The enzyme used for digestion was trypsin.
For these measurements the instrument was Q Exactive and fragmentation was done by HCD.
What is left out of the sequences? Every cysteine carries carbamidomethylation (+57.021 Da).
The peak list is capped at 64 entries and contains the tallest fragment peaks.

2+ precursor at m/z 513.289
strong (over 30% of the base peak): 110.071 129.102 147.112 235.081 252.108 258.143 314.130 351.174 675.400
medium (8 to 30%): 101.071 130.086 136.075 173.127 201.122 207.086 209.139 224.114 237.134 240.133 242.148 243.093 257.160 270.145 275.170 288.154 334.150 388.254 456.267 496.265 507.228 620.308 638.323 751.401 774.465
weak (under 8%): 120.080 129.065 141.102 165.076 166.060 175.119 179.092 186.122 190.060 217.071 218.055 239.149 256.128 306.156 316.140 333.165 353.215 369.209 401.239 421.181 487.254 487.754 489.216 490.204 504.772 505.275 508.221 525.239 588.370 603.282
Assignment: NHVSSILQK, 99%
Modifications: none
Matched intensity: 76%
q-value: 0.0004
Residues the ladder does not order: none
Labelled peaks: b2 (252.108), b2-17 (235.081), y1-18 (129.102), immonium H (110.071), y1 (147.112), y2-17 (258.143), y6 (675.400), b3 (351.174), y7 (774.465), internal-SI-28 (173.127), y1-17 (130.086), immonium Q (101.071), y2-18 (257.160), b6-18 (620.308), y3 (388.254), y2 (275.170), y8^2 (456.267), internal-SI (201.122), internal-SSI (288.154), internal-SSI-18 (270.145), a2 (224.114), internal-LQ (242.148), internal-HV (237.134), b3-17 (334.150), b5-18 (507.228), internal-HV-28 (209.139), b7 (751.401), b6 (638.323), b3-18 (333.165), b5 (525.239), p-17^2 13C (505.275), b4-17 (421.181), internal-SSIL (401.239), p-17^2 (504.772), y5 (588.370)